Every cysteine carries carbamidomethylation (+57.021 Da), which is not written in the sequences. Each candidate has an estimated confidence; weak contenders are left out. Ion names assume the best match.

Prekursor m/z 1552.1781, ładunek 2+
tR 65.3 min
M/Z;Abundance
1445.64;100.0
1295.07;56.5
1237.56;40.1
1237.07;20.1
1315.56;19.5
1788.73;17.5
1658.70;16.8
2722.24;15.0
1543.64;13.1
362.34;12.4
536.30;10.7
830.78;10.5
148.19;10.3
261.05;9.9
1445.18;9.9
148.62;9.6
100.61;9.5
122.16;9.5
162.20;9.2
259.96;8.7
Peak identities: y11 at 1445.64; y19(2+) at 1237.07; b10 at 1315.56; b13 at 1658.70; p-17(2+) at 1543.64; y19(2+) iso1 at 1237.56
Call: VDWDDRWINDVEDSYGQQWTYEQR
Probability correct: 60%
Alternative assignments: something else - 40%

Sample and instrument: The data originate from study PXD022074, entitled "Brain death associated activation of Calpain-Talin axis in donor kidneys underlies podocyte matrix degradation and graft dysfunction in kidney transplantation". Species of origin: Homo sapiens. Sample details: run type: fraction series; material: kidney cortex biopsy, pooled; fraction: gel slice 07. Proteolytic enzyme: trypsin. Data acquired on Q Exactive HF.